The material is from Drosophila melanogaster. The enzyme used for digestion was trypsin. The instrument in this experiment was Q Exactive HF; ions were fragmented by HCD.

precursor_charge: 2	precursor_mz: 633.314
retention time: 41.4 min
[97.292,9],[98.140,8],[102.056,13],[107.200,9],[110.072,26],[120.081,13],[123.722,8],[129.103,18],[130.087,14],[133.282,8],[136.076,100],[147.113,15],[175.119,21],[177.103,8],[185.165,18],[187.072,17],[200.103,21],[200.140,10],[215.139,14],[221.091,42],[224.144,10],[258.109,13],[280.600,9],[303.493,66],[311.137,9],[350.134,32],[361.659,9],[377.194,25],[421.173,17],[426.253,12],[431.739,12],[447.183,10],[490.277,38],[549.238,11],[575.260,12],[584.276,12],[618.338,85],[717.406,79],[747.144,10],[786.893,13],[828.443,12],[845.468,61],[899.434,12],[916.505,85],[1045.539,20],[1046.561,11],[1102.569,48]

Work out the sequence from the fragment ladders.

A precursor at m/z 633.314 with charge 2+ means a neutral mass of 1264.613 Da.

y fragments, read from the C-terminus, starting with one water and one proton (19.018):
y1 175.119: +156.101 = R
y? 377.194: +202.075 = a gap that may be A + M, or C + V, or D + S (this step gives no order)
y? 490.277: +113.083 = L/I
y? 618.338: +128.061 = Q
y? 717.406: +99.068 = V
y? 845.468: +128.062 = Q
y? 916.505: +71.037 = A
y? 1045.539: +129.034 = E
y? 1102.569: +57.030 = G
Taking the last y ion from MH+ leaves 163.05 = Y

b series, read from the N-terminus, starting from a proton (1.007):
b2 221.091: +220.084 = a gap that may be G + Y (this step gives no order)
b3 350.134: +129.043 = E
b4 421.173: +71.039 = A
b5 549.238: +128.065 = Q

These singly charged ions give only part of the sequence: YGEAQVQL[gap 202.075]R. I and L are not distinguished.

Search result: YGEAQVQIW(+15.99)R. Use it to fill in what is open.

202.075 Da is W(+15.99), whose residues add up to 202.074.
The peptide's calculated mass is 1264.620 Da.

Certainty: 90%
Peak assignments: 136.076 is imm(Y), 618.338 is y4, 916.505 is y7, 717.406 is y5, 845.468 is y6, 1102.569 is y9, 221.091 is b2, 490.277 is y3, 350.134 is b3, 377.194 is y2, 200.103 is int(AQ), 175.119 is y1, 1045.539 is y8, 187.072 is int(GE), 421.173 is b4, 258.109 is int(GEA), 102.056 is imm(E), 828.443 is y6-NH3, 549.238 is b5